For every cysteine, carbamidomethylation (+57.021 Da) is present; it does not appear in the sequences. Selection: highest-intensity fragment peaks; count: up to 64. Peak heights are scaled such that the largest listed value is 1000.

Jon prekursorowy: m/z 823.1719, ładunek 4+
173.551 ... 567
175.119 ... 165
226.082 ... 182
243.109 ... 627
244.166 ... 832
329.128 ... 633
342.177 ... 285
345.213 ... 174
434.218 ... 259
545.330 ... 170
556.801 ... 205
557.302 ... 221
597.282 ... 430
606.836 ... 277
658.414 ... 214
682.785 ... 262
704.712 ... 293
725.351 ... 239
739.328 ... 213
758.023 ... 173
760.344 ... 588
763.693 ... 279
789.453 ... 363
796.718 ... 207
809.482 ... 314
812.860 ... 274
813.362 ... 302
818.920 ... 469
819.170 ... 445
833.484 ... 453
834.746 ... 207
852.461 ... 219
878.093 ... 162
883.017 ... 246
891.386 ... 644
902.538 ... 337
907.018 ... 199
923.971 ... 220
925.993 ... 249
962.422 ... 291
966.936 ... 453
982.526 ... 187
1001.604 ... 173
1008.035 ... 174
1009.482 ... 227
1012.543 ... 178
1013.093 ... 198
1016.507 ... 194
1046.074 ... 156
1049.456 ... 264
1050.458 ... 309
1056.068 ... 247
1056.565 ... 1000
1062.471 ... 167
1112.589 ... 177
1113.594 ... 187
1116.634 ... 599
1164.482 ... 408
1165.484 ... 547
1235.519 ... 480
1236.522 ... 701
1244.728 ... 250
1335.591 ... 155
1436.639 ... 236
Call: unknown
Neutral mass: 3288.658 Da

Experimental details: This one is from Mus musculus. Experimental condition: material: macrophage protein extract; treatment: LPS stimulation overnight; dose: 500 ng/ml LPS; extract: immunoprecipitation with biotinylated monoclonal antibody. Digestion: trypsin. Setup: Orbitrap Fusion Lumos, HCD.